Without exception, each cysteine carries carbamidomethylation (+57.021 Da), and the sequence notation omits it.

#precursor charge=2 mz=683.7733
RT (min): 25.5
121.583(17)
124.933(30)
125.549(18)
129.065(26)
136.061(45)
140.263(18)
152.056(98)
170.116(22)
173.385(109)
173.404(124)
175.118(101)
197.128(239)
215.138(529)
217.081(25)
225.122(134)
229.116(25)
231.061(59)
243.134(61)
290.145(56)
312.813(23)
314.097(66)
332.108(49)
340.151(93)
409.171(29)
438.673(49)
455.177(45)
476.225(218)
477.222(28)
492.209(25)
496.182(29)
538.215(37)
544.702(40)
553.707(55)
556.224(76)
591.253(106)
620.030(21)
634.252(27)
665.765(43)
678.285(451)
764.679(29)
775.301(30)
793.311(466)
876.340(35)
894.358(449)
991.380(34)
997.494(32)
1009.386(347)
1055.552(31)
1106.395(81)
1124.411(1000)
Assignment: EIDDTDSDWDR
Assignment confidence: 0.99
Other contenders: none found
Mods: none
Formula: C55H79N15O26
Calculated monoisotopic mass: 1365.5321 Da
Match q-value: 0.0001
Source protein: Chaperonin GroEL (groEL2, A0A0D8FX83)
Taxon: Ferrimicrobium acidiphilum
Neutral mass: 1365.532 Da
Order taken from the database: E1-I2
Identified fragments: y_1 = 175.118 | a_2 = 215.138 | internal DT = 217.081 | b_2-H2O = 225.122 | internal ID = 229.116 | internal DD = 231.061 | b_2 = 243.134 | y_2 = 290.145 | internal DDT-H2O = 314.097 | internal DDT = 332.108 | b_3-H2O = 340.151 | b_4-H2O = 455.177 | y_3 = 476.225 | y_9-H2O++ = 553.707 | b_5-H2O = 556.224 | y_4 = 591.253 | y_5 = 678.285 | y_6-H2O = 775.301 | y_6 = 793.311 | y_7-H2O = 876.340 | y_7 = 894.358 | y_8-H2O = 991.380 | y_8 = 1009.386 | y_9-H2O = 1106.395 | y_9 = 1124.411

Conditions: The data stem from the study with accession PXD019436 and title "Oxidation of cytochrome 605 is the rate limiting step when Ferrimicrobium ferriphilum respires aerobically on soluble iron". Source organism: Ferrimicrobium acidiphilum DSM 19497. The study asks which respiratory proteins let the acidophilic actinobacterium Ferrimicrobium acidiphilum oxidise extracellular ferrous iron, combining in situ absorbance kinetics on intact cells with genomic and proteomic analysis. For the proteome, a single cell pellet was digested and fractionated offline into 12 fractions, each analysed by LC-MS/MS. Conditions of this sample: run type: fraction series; strain: DSM 19497; material: cells; fraction: basic reverse phase fraction 08. Protease: trypsin. How were the spectra acquired? On Orbitrap Fusion, using HCD.